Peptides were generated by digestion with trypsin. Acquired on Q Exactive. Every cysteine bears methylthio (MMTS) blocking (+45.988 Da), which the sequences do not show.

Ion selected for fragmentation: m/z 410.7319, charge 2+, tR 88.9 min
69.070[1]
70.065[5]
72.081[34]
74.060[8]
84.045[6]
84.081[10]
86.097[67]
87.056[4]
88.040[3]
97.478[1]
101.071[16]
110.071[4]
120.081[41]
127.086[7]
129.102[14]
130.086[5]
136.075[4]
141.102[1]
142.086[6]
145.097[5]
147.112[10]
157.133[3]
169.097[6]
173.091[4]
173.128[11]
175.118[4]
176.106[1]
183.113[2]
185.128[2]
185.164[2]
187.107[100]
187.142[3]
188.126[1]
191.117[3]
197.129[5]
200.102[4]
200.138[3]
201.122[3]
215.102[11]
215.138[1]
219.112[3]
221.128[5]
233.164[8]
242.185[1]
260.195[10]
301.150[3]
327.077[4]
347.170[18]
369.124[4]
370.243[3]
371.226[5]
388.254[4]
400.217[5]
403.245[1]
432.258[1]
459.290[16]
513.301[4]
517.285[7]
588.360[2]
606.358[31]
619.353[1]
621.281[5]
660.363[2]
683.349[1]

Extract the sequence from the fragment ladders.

The uncharged mass of the precursor at m/z 410.7319 (2+) is 819.449 Da.

y series read C-terminus first; origin at water plus a proton (19.018):
y1 147.112: +128.094 = K
y2 260.195: +113.083 = L/I
y3 388.254: +128.059 = Q
y4 459.290: +71.036 = A
y5 606.358: +147.068 = F
Last y ion to whole peptide (MH+): 214.10 = perhaps D + V (order unknown)

Result: [214.10 Da]FAQLK, incomplete where a mass is shown. L = Leu or Ile.

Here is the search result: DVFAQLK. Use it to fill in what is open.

214.10: DV, 214.095 by calculation
The peptide's calculated mass is 819.449 Da.

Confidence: 99%
Fragment ions:
* 72.081 = imm. V
* 84.045 = imm. Q-NH3
* 84.081 = imm. K-NH3
* 86.097 = imm. L/I
* 88.040 = a1
* 101.071 = imm. Q
* 120.081 = imm. F
* 129.102 = y1-H2O
* 130.086 = y1-NH3
* 147.112 = y1
* 187.107 = a2
* 191.117 = int. FA-CO
* 200.102 = int. AQ
* 215.102 = b2
* 219.112 = int. FA
* 242.185 = y2-H2O
* 260.195 = y2
* 347.170 = int. FAQ
* 370.243 = y3-H2O
* 371.226 = y3-NH3
* 388.254 = y3
* 459.290 = y4
* 606.358 = y5